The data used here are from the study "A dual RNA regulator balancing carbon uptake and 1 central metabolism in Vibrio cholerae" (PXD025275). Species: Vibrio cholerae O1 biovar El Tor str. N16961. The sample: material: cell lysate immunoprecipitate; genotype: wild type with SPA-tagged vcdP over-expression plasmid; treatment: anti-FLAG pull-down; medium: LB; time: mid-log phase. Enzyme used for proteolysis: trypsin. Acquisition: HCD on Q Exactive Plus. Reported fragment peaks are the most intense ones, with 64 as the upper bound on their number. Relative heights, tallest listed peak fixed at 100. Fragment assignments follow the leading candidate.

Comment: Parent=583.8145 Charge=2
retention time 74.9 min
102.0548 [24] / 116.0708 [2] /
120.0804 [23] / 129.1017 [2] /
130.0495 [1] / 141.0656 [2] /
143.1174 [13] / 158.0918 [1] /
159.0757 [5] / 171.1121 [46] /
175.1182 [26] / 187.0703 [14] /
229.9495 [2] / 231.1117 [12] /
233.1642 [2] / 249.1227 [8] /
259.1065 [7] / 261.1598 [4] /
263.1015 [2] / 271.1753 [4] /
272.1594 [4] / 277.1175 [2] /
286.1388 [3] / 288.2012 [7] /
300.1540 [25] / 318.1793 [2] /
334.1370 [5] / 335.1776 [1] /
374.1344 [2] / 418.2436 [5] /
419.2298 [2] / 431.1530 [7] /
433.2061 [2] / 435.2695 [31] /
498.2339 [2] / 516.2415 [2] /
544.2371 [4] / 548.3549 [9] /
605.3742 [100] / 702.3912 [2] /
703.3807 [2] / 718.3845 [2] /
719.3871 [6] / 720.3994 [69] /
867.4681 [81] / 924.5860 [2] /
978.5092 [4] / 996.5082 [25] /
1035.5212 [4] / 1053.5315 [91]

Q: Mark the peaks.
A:
* 175.1182 = y(1) +R
* 288.2012 = y(2) +I
* 435.2695 = y(3) +F
* 548.3549 = y(4) +L
* 605.3742 = y(5) +G
* 720.3994 = y(6) +D
* 867.4681 = y(7) +F
* 996.5082 = y(8) +E
* 1053.5315 = y(9) +G
* 171.1121 = b(2) +LG
* 300.1540 = b(3) +E
* 158.0918 = y(1)-NH3
* 271.1753 = y(2)-NH3
* 418.2436 = y(3)-NH3
* 702.3912 = y(6)-H2O
* 703.3807 = y(6)-NH3
* 1035.5212 = y(9)-H2O
* 544.2371 = b(5)-H2O
* 143.1174 = a(2)
* 272.1594 = a(3)
* 159.0757 = internal GE-CO
* 187.0703 = internal GE
* 233.1642 = internal LF-CO
* 249.1227 = internal EF-CO
* 259.1065 = internal EF-H2O
* 261.1598 = internal LF
* 263.1015 = internal FD
* 277.1175 = internal EF
* 286.1388 = internal DGL
* 318.1793 = internal GLF
* 334.1370 = internal GEF
* 433.2061 = internal FDGL
* 102.0548 = Imm-E
* 120.0804 = Imm-F

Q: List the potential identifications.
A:
1) LGEFDGLFIR (99%)

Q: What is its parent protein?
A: Ribosomal protein S6 modification protein-related protein (VC_2333, Q9KPN3), residues 233 to 242.

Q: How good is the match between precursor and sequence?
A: Theory gives m/z 583.8139; the error is then +1.1 ppm.

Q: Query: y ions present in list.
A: y1, y2, y3, y4, y5, y6, y7, y8 and y9.